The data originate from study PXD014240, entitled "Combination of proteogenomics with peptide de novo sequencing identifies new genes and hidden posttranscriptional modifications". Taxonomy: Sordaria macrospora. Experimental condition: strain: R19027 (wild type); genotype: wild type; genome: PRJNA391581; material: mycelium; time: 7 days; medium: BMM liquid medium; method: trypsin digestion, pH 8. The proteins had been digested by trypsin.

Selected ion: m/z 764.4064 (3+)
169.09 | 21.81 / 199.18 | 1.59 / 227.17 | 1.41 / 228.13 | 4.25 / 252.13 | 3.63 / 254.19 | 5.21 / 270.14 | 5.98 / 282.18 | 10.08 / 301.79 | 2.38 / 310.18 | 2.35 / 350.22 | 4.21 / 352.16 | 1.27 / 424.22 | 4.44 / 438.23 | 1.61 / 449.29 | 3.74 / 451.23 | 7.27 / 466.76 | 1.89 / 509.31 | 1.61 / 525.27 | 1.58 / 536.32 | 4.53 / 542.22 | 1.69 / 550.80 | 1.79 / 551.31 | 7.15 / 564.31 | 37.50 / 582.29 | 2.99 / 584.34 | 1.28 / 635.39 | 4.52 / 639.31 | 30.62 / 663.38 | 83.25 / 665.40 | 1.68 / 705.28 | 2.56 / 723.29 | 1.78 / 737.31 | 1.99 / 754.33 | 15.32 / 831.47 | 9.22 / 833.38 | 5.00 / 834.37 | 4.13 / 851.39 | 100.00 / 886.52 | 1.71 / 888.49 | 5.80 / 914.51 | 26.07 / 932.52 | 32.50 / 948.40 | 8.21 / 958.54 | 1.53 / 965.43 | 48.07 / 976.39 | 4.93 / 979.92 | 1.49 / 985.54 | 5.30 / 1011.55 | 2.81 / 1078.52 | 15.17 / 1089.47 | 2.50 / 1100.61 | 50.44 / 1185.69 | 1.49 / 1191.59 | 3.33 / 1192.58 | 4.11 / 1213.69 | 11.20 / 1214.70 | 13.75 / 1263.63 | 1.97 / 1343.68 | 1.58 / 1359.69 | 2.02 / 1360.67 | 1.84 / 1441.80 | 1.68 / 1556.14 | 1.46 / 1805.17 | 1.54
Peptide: VDVHLVPATPAIINPN[Deamidated]GGTNYK
Assignment confidence: 99%
Lower-ranked matches: none in contention
Calculated mass: 2290.1957 Da; Error: +0.7 ppm; Intensity explained: 88%; From protein: SMP-30/Gluconolactonase/LRE-like region domain-containing protein (SMACR_06848, A0A8S8ZPJ0); Species: Sordaria macrospora; Precursor neutral mass: 2290.197 Da; Residues the ladder does not order: V1-H4, P7-A8, P10-A11, Y21-K22
What each peak is:
169.09 | 21.81 <unassigned> / 199.18 | 1.59 <int. II-CO> / 227.17 | 1.41 <int. II> / 228.13 | 4.25 <int. IN> / 252.13 | 3.63 <int. PAT-H2O> / 254.19 | 5.21 <unassigned> / 270.14 | 5.98 <int. PAT> / 282.18 | 10.08 <int. PAI> / 301.79 | 2.38 <unassigned> / 310.18 | 2.35 <y2> / 350.22 | 4.21 <int. VHL> / 352.16 | 1.27 <int. DVH> / 424.22 | 4.44 <y3> / 438.23 | 1.61 <int. PATPA> / 449.29 | 3.74 <int. VHLV> / 451.23 | 7.27 <b4> / 466.76 | 1.89 <b9 2+> / 509.31 | 1.61 <int. PAIIN> / 525.27 | 1.58 <y4> / 536.32 | 4.53 <a5> / 542.22 | 1.69 <int. PN[Deamidated]GGTN> / 550.80 | 1.79 <b11 2+> / 551.31 | 7.15 <unassigned> / 564.31 | 37.50 <b5> / 582.29 | 2.99 <y5> / 584.34 | 1.28 <unassigned> / 635.39 | 4.52 <a6> / 639.31 | 30.62 <y6> / 663.38 | 83.25 <b6> / 665.40 | 1.68 <unassigned> / 705.28 | 2.56 <unassigned> / 723.29 | 1.78 <unassigned> / 737.31 | 1.99 <y7-NH3> / 754.33 | 15.32 <y7> / 831.47 | 9.22 <b8> / 833.38 | 5.00 <y8-H2O> / 834.37 | 4.13 <y8-NH3> / 851.39 | 100.00 <y8> / 886.52 | 1.71 <unassigned> / 888.49 | 5.80 <unassigned> / 914.51 | 26.07 <b9-H2O> / 932.52 | 32.50 <b9> / 948.40 | 8.21 <y9-NH3> / 958.54 | 1.53 <unassigned> / 965.43 | 48.07 <y9> / 976.39 | 4.93 <unassigned> / 979.92 | 1.49 <unassigned> / 985.54 | 5.30 <unassigned> / 1011.55 | 2.81 <b10-H2O> / 1078.52 | 15.17 <y10> / 1089.47 | 2.50 <unassigned> / 1100.61 | 50.44 <b11> / 1185.69 | 1.49 <a12> / 1191.59 | 3.33 <y11> / 1192.58 | 4.11 <unassigned> / 1213.69 | 11.20 <b12> / 1214.70 | 13.75 <b12 13C> / 1263.63 | 1.97 <unassigned> / 1343.68 | 1.58 <unassigned> / 1359.69 | 2.02 <y13> / 1360.67 | 1.84 <unassigned> / 1441.80 | 1.68 <unassigned> / 1556.14 | 1.46 <unassigned> / 1805.17 | 1.54 <unassigned>